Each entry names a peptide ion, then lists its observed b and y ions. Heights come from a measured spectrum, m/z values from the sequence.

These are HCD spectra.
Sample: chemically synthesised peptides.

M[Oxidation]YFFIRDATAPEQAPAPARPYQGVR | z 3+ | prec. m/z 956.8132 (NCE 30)
(175.119 87) <y1>
(311.106 32) <b2>
(458.174 20) <b3>
(606.336 27) <y11^2>
(705.884 100) <y13^2>
(719.383 20) <y6>
(818.931 36) <y15^2>
(854.450 22) <y16^2>
(940.492 80) <y18^2>
(989.455 24) <b7>
(998.006 53) <y19^2>
(1124.054 27) <b20^2>
(1232.577 30) <b10>
(1347.660 17) <b24^2>
(1458.672 25) <b12>

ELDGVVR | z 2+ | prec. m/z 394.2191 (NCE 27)
(175.119 21) <y1>
(243.134 3) <b2>
(273.156 2) <y5^2>
(274.187 55) <y2>
(329.698 1) <y6^2>
(373.256 13) <y3>
(430.277 62) <y4>
(545.304 100) <y5>
(658.388 5) <y6>

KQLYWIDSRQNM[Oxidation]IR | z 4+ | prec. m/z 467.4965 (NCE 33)
(175.119 32) <y1>
(257.161 4) <b2>
(288.203 7) <y2>
(360.197 3) <b5^2>
(370.245 14) <b3>
(460.740 62) <y7^2>
(478.249 3) <b11^3>
(518.254 100) <y8^2>
(533.308 24) <b4>
(574.796 40) <y9^2>
(580.295 11) <y13^3>
(667.835 9) <y10^2>
(677.340 2) <y5>
(719.388 16) <b5>

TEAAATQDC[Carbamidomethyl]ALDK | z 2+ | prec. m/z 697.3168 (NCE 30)
(147.113 14) <y1>
(231.098 100) <b2>
(262.140 14) <y2>
(302.135 81) <b3>
(373.172 26) <b4>
(375.224 9) <y3>
(425.192 5) <y7^2>
(444.209 8) <b5>
(446.261 6) <y4>
(475.716 9) <y8^2>
(511.235 4) <y9^2>
(582.272 4) <y11^2>
(606.292 21) <y5>
(721.319 24) <y6>
(849.377 29) <y7>
(950.425 67) <y8>
(1021.462 73) <y9>
(1092.499 47) <y10>
(1163.536 62) <y11>

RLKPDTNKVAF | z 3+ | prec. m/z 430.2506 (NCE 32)
(166.086 100) <y1>
(237.123 35) <y2>
(248.174 5) <b4^2>
(270.192 15) <b2>
(305.687 14) <b5^2>
(356.211 6) <b6^2>
(398.287 49) <b3>
(413.233 8) <b7^2>
(446.232 4) <y8^2>
(464.287 3) <y4>
(477.280 66) <b8^2>
(526.814 29) <b9^2>
(562.333 15) <b10^2>
(578.330 5) <y5>
(610.367 18) <b5>
(679.377 3) <y6>
(711.415 6) <b6>
(794.404 2) <y7>
(825.458 20) <b7>
(891.457 1) <y8>
(953.553 3) <b8>

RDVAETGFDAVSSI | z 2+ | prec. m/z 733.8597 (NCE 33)
(132.102 20) <y1>
(219.134 46) <y2>
(272.135 4) <b2>
(306.166 17) <y3>
(365.180 3) <b7^2>
(371.204 6) <b3>
(405.234 1) <y4>
(438.714 7) <b8^2>
(442.241 12) <b4>
(496.228 28) <b9^2>
(531.746 15) <b10^2>
(571.283 41) <b5>
(581.280 2) <b11^2>
(624.796 7) <b12^2>
(672.331 20) <b6>
(729.353 34) <b7>
(876.421 17) <b8>
(991.448 94) <b9>
(1062.485 100) <b10>
(1161.553 49) <b11>
(1248.585 15) <b12>
(1335.618 3) <b13>

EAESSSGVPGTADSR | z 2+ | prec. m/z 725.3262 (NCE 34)
(175.119 2) <y1>
(201.087 10) <b2>
(262.151 26) <y2>
(330.130 5) <b3>
(352.172 3) <y7^2>
(377.178 2) <y3>
(417.162 2) <b4>
(448.215 2) <y4>
(504.194 1) <b5>
(549.263 1) <y5>
(606.284 4) <y6>
(625.286 1) <y13^2>
(648.247 2) <b7>
(703.337 100) <y7>
(747.316 1) <b8>
(802.405 4) <y8>
(859.427 14) <y9>
(946.459 14) <y10>
(1033.491 10) <y11>
(1120.523 11) <y12>
(1249.566 2) <y13>

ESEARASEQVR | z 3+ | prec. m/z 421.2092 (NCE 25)
(175.119 13) <y1>
(201.627 2) <y3^2>
(217.082 13) <b2>
(274.187 18) <y2>
(309.664 3) <y5^2>
(402.246 49) <y3>
(423.233 43) <y7^2>
(458.752 100) <y8^2>
(523.273 72) <y9^2>
(531.289 34) <y4>
(566.789 36) <y10^2>
(618.321 18) <y5>
(644.300 1) <b6>
(689.358 5) <y6>

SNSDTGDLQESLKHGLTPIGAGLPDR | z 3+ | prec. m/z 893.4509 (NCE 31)
(175.119 31) <y1>
(202.082 64) <b2>
(289.114 15) <b3>
(387.199 18) <y3>
(404.141 19) <b4>
(448.253 23) <y9^2>
(498.777 7) <y10^2>
(500.283 3) <y4>
(505.189 11) <b5>
(557.304 15) <y5>
(562.210 2) <b6>
(628.341 8) <y6>
(652.359 30) <y13^2>
(677.237 6) <b7>
(685.363 47) <y7>
(716.407 9) <y14^2>
(785.361 5) <b15^2>
(790.321 4) <b8>
(798.447 11) <y8>
(816.465 20) <y16^2>
(841.903 4) <b16^2>
(880.986 20) <y17^2>
(892.427 7) <b17^2>
(895.500 100) <y9>
(945.016 22) <y18^2>
(996.547 34) <y10>
(1001.558 31) <y19^2>
(1059.071 17) <y20^2>
(1087.582 49) <y21^2>
(1109.631 10) <y11>
(1138.106 38) <y22^2>
(1166.653 39) <y12>
(1195.619 21) <y23^2>
(1239.135 28) <y24^2>
(1303.712 27) <y13>
(1431.807 5) <y14>

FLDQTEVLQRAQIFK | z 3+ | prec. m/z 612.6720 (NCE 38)
(147.113 63) <y1>
(204.136 3) <y3^2>
(261.160 46) <b2>
(294.181 100) <y2>
(376.187 17) <b3>
(407.265 19) <y3>
(445.764 5) <y7^2>
(502.306 11) <y8^2>
(535.324 5) <y4>
(551.840 14) <y9^2>
(606.361 8) <y5>
(616.362 16) <y10^2>
(666.885 28) <y11^2>
(730.915 11) <y12^2>
(762.462 22) <y6>
(771.917 3) <b13^2>
(788.428 30) <y13^2>
(844.970 7) <y14^2>
(890.521 32) <y7>
(1003.605 58) <y8>
(1102.673 39) <y9>
(1231.716 24) <y10>
(1332.763 28) <y11>
(1429.743 7) <b12>
(1689.896 2) <b14>